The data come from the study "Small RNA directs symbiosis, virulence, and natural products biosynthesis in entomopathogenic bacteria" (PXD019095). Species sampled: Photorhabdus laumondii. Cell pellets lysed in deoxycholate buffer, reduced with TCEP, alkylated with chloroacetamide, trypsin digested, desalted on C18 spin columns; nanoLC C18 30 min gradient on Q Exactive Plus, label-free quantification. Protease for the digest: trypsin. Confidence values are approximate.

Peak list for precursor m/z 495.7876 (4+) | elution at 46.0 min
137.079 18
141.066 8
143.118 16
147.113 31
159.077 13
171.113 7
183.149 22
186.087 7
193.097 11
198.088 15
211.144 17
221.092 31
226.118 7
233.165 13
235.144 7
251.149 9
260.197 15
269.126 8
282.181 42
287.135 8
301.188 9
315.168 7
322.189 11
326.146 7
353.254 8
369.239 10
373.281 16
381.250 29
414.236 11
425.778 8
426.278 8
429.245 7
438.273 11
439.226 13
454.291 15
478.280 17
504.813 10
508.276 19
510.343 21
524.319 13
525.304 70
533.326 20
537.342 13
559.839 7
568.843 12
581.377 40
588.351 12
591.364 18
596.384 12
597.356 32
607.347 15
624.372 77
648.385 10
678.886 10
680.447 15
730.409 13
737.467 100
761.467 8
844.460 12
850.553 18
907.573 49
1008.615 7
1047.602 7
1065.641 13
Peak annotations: y1 +K = 147.11, y2 +I = 260.20, y3 +L = 373.28, y4 +H = 510.34, y5 +A = 581.38, y6 +V = 680.45, y7 +G = 737.47, y7++ = 369.24, y8 +L = 850.55, y8++ = 425.78, y9 +G = 907.57, y9++ = 454.29, y10 +T = 1008.62, y10++ = 504.81, y11 +G = 1065.64, y11++ = 533.33, y12++ +A = 568.84, y13++ +G = 597.36, y14++ +Y = 678.89, b5 = 525.30, b6 +V = 624.37, b8 +YG = 844.46, y11-H2O++ = 524.32, y12-H2O++ = 559.84, y13-H2O++ = 588.35, b2-H2O = 226.12, b5-NH3 = 508.28, b6-NH3 = 607.35, a6 = 596.38, int(GT-H2O) = 141.07, int(AV-CO) = 143.12, int(GT) = 159.08, int(AV) = 171.11, int(PI-CO) = 183.15, int(GAG) = 186.09, int(YG-CO) = 193.10, int(PI) = 211.14, int(YG) = 221.09, int(HL) = 251.15, int(PIA) = 282.18, int(GAGT) = 287.14, int(AHL) = 322.19, int(PIAV) = 381.25, y8++ 13C = 426.28
Best candidate: DKPIAVYGAGTGLGVAHLIK (very high)
Modifications: none | Monoisotopic mass: 1979.1204 Da | Precursor mass error: +0.5 ppm | Intensity explained: 81% | Backbone bonds with an ion: 15 of 19 | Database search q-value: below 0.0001 | From protein: Glucokinase (glk, Q7N6Y0) | Residues: 127-146 | Taxon: Photorhabdus laumondii | Neutral mass: 1979.121 Da | Order taken from the database: D1-A5